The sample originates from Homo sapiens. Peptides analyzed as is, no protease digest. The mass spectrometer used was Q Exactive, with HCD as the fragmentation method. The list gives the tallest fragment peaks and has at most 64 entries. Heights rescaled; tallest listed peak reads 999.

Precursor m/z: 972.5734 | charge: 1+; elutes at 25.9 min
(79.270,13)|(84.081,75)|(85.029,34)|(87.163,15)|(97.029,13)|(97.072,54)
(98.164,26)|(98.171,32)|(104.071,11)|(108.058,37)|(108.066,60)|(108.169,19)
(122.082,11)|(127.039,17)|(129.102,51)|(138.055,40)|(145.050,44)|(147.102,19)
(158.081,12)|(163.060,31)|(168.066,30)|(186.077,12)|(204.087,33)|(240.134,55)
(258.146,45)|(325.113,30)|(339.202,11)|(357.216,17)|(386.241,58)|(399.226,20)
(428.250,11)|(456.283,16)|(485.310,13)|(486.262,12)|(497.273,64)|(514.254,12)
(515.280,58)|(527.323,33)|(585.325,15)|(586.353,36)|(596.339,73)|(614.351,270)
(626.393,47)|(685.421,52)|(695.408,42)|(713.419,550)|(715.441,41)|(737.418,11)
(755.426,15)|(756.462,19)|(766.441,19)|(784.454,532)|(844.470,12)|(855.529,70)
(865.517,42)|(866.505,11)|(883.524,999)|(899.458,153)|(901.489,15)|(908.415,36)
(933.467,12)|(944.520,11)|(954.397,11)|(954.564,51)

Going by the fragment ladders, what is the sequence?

Precursor (1+) at m/z 972.5734: neutral mass 971.566 Da.

The b ions, taken from the N-terminus, build up from a proton (1.007):
b2 258.146: +257.139 = a gap consistent with E + K, or R + T
b3 386.241: +128.095 = K
b4 515.280: +129.039 = E
b5 614.351: +99.071 = V
b6 713.419: +99.068 = V
b7 784.454: +71.035 = A
b8 883.524: +99.070 = V
Taking water and the last b ion from MH+ leaves 71.04 = A

Putting the steps together: [257.139]KEVVAVA. This is not a full sequence.

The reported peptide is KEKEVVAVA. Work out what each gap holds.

257.139 = KE (calculated 257.138)
Calculated mass 971.565 Da; observed 971.566 Da.

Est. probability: 99%
Fragment matches: [(84.081, "K-NH3 immonium"), (258.146, "b2"), (339.202, "int(KEV-H2O)"), (357.216, "int(KEV)"), (386.241, "b3"), (399.226, "int(EVVA)"), (456.283, "int(KEVV)"), (497.273, "b4-H2O"), (515.280, "b4"), (586.353, "a5"), (596.339, "b5-H2O"), (614.351, "b5"), (685.421, "a6"), (695.408, "b6-H2O"), (713.419, "b6"), (715.441, "y7"), (756.462, "a7"), (766.441, "b7-H2O"), (784.454, "b7"), (844.470, "y8"), (855.529, "a8"), (865.517, "b8-H2O"), (866.505, "b8-NH3"), (883.524, "b8"), (954.564, "precursor-H2O")]